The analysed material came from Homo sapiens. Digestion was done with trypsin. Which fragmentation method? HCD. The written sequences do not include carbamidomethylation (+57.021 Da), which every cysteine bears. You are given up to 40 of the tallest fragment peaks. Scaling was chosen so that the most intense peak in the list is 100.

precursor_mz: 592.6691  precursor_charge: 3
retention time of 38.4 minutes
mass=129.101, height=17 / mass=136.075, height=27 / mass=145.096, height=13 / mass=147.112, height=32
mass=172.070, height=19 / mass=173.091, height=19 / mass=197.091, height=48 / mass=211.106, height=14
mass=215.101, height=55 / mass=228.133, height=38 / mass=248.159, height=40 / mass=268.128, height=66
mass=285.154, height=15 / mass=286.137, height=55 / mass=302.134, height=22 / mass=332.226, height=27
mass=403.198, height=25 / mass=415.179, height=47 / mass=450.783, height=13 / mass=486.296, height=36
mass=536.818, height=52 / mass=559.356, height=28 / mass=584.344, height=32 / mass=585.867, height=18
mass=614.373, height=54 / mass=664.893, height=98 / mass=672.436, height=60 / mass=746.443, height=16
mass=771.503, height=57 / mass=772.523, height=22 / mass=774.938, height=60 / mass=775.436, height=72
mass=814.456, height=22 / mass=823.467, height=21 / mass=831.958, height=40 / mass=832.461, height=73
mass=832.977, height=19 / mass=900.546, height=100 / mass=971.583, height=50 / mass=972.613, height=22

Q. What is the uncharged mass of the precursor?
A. (m/z − 1.00728) × 3 = 1774.985 Da.

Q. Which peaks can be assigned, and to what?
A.
129.101,y1-H2O
136.075,immonium Y
147.112,y1
211.106,b2-NH3
228.133,b2
248.159,y2
268.128,b3-NH3
285.154,b3
585.867,y11 2+
614.373,y12 2+
664.893,y13 2+
774.938,y15 2+
775.436,y15 2+ isotope
831.958,y16 2+
832.461,y16 2+ isotope

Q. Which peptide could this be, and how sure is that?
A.
* INGYTGPGTVRISLVTK: almost certain, 99%

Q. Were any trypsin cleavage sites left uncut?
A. Yes, 1: after R11.